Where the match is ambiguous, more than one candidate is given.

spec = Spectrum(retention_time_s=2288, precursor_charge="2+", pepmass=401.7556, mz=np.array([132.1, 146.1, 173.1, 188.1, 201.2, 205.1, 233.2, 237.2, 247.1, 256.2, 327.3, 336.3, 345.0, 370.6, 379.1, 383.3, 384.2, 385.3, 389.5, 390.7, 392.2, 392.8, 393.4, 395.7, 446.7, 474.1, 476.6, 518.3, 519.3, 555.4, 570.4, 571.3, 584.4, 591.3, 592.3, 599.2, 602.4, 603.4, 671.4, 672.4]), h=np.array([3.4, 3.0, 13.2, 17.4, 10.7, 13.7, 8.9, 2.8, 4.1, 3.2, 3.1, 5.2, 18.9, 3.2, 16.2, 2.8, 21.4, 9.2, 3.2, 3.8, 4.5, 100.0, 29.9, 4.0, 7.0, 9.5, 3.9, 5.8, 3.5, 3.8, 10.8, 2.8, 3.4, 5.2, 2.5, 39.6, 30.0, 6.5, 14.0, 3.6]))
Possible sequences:
#1 LSKLQTI (confidence 30%)
#2 LSKQLTL (confidence 30%)
#3 LSQLKTL (confidence 15%)
#4 anything else (confidence 25%)
Another sequence also explains some of the peaks.
Neutral mass: 801.497 Da
Annotation for the first candidate: 132.1 = y1, 233.2 = y2, 602.4 = y5, 201.2 = b2, 570.4 = b5, 671.4 = b6, 584.4 = y5-18, 173.1 = a2, 392.8 = precursor-18^2+, 571.3 = b5 M+1, 603.4 = y5 M+1

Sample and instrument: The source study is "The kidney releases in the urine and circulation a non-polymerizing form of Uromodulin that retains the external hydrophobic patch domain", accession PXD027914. Taxon: Homo sapiens. Sample conditions: method: Orbitrap Fusion Lumos, chymotrypsin digest, CID. The sample was digested using chymotrypsin. Fragmentation method: CID. Expect fragment mass errors of up to 0.5 m/z.